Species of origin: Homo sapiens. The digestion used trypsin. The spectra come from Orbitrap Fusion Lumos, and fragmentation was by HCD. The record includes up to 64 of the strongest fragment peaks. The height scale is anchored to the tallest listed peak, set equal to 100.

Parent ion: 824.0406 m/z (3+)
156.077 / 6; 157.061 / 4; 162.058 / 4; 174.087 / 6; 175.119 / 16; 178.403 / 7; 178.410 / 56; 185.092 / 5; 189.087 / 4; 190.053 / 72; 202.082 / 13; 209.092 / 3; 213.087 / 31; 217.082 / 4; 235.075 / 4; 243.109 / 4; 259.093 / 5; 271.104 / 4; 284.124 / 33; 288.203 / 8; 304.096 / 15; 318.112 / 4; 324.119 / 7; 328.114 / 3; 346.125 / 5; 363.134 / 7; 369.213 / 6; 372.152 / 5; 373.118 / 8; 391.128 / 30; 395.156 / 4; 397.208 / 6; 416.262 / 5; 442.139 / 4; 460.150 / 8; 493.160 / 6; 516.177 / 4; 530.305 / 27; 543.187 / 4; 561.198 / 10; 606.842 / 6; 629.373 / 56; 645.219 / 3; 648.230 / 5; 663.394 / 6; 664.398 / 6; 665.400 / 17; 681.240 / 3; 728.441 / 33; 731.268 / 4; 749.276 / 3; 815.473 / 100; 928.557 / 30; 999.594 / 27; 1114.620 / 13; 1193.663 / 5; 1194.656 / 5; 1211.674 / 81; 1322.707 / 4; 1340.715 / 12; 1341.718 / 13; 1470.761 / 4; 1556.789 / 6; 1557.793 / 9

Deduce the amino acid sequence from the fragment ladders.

The neutral mass of the precursor (m/z 824.0406, 3+) is 2469.100 Da.

Here is the y series, read from the C-terminus and starting from water plus a proton (19.018):
y1 175.119: +156.101 = R
y2 288.203: +113.084 = L/I
y3 416.262: +128.059 = Q
y4 530.305: +114.043 = N
y5 629.373: +99.068 = V
y6 728.441: +99.068 = V
y7 815.473: +87.032 = S
y8 928.557: +113.084 = L/I
y9 999.594: +71.037 = A
y10 1114.620: +115.026 = D
y11 1211.674: +97.054 = P
y12 1340.715: +129.041 = E
y14 1556.789: +216.074 = a gap that could be D + T, or E + S
Beyond the last y ion, up to the whole peptide (MH+): 913.32 = residues not identified by this step

b series read N-terminus first; origin at a proton (1.007):
b1 190.053: +189.046 = M(+15.99) with the terminal +42.01
b2 304.096: +114.043 = N
b3 391.128: +87.032 = S

Across the two ladders, b 391.128 to the complement of y 1556.789: 523.20 = residues not identified by this step

So far the sequence reads [+42.0106]-M[+15.9949]NS<gap 523.20><gap 216.074>EPDALSVVNQLR, with masses in place of the unread parts. Any L could be I.

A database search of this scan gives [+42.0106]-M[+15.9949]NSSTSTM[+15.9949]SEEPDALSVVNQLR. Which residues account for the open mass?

STSTM[+15.9949] weighs 523.195, for the gap of 523.20.
SE weighs 216.075, for the gap of 216.074.
Its calculated mass is 2469.100 Da, and the precursor gives 2469.100.

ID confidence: almost certain, 99%
Fragment assignments:
162.058	a1
174.087	NS-CO internal
175.119	y1
185.092	PD-CO internal
189.087	ST internal
190.053	b1
202.082	NS internal
213.087	PD internal
217.082	SE internal
235.075	M[+15.9949]S internal
243.109	NQ internal
259.093	EE internal
284.124	PDA internal
288.203	y2
304.096	b2
328.114	SEE-H2O internal
346.125	SEE internal
363.134	a3
373.118	b3-H2O
391.128	b3
397.208	PDAL internal
416.262	y3
460.150	b4-H2O
493.160	M[+15.9949]SEE internal
530.305	y4
561.198	b5-H2O
629.373	y5
648.230	b6-H2O
728.441	y6
749.276	b7-H2O
815.473	y7
928.557	y8
999.594	y9
1114.620	y10
1193.663	y11-H2O
1194.656	y11-NH3
1211.674	y11
1322.707	y12-H2O
1340.715	y12
1341.718	y12 13C
1556.789	y14
1557.793	y14 13C